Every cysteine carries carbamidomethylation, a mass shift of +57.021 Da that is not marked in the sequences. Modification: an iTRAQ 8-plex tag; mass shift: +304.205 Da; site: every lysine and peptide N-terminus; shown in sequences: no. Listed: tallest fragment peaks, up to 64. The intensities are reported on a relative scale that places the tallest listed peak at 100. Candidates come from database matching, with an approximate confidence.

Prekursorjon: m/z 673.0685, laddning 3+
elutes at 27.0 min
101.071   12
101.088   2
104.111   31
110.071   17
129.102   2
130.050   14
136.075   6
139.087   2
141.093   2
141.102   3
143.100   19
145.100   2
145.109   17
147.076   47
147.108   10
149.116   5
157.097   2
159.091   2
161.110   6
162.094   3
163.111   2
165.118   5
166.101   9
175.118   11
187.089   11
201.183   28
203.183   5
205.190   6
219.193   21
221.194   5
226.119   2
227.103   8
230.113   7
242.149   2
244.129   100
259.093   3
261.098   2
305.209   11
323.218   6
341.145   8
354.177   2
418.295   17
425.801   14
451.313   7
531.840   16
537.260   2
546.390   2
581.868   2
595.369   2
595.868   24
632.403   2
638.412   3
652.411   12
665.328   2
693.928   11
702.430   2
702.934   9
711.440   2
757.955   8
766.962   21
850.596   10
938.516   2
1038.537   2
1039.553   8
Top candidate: LKPDQITQIQPQ (99%)
PTMs: only the fixed ones; Calculated monoisotopic mass: 2016.1829 Da; Error: +0.4 ppm; Explained intensity: 56%; Backbone bonds with an ion: 9 of 11; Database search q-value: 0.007; Protein's organism: Ctenopharyngodon idella; Neutral mass: 2016.184 Da
Fragment ions:
101.071   12 immonium Q
101.088   2 unassigned
104.111   31 unassigned
110.071   17 unassigned
129.102   2 unassigned
130.050   14 y1-NH3
136.075   6 unassigned
139.087   2 unassigned
141.093   2 unassigned
141.102   3 unassigned
143.100   19 unassigned
145.100   2 unassigned
145.109   17 unassigned
147.076   47 y1
147.108   10 unassigned
149.116   5 unassigned
157.097   2 unassigned
159.091   2 unassigned
161.110   6 unassigned
162.094   3 unassigned
163.111   2 unassigned
165.118   5 unassigned
166.101   9 unassigned
175.118   11 unassigned
187.089   11 unassigned
201.183   28 unassigned
203.183   5 unassigned
205.190   6 unassigned
219.193   21 unassigned
221.194   5 unassigned
226.119   2 y2-H2O
227.103   8 y2-NH3
230.113   7 int(TQ)
242.149   2 int(QI)
244.129   100 y2
259.093   3 unassigned
261.098   2 unassigned
305.209   11 intact tag
323.218   6 unassigned
341.145   8 int(PDQ)
354.177   2 y3-H2O
418.295   17 b1
425.801   14 b2++
451.313   7 unassigned
531.840   16 b4++
537.260   2 unassigned
546.390   2 unassigned
581.868   2 unassigned
595.369   2 unassigned
595.868   24 b5++
632.403   2 unassigned
638.412   3 unassigned
652.411   12 b6++
665.328   2 unassigned
693.928   11 b7-H2O++
702.430   2 unassigned
702.934   9 b7++
711.440   2 unassigned
757.955   8 b8-H2O++
766.962   21 b8++
850.596   10 b2
938.516   2 unassigned
1038.537   2 unassigned
1039.553   8 unassigned

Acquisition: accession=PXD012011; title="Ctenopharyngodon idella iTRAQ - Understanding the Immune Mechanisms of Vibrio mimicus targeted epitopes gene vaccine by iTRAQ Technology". Sample origin: Ctenopharyngodon idella. Proteolytic enzyme: trypsin. Instrument for these spectra: Q Exactive.